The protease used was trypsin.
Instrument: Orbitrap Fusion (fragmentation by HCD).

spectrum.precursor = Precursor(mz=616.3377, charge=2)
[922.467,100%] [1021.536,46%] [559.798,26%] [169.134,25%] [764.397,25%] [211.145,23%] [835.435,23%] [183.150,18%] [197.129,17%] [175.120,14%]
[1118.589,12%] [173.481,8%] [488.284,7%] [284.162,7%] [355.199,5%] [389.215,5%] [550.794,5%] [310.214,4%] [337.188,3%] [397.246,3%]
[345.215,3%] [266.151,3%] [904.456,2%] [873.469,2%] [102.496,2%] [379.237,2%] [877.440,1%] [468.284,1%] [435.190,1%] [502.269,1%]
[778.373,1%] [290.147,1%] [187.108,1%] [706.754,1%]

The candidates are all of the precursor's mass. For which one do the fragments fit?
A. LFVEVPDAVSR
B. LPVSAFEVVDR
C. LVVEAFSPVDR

B fits best.

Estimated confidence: secure
Fragment ions: 922.467 (y8) | 1021.536 (y9) | 559.798 (y10++) | 169.134 (internal PV-CO) | 764.397 (y6) | 211.145 (b2) | 835.435 (y7) | 183.150 (a2) | 197.129 (internal PV) | 175.120 (y1) | 1118.589 (y10) | 488.284 (y4) | 284.162 (internal PVS) | 355.199 (internal PVSA) | 389.215 (y3) | 550.794 (y10-H2O++) | 310.214 (b3) | 397.246 (b4) | 266.151 (internal PVS-H2O) | 904.456 (y8-H2O) | 379.237 (b4-H2O) | 468.284 (b5) | 435.190 (internal SAFE) | 502.269 (y9-H2O++) | 290.147 (y2) | 187.108 (internal VS)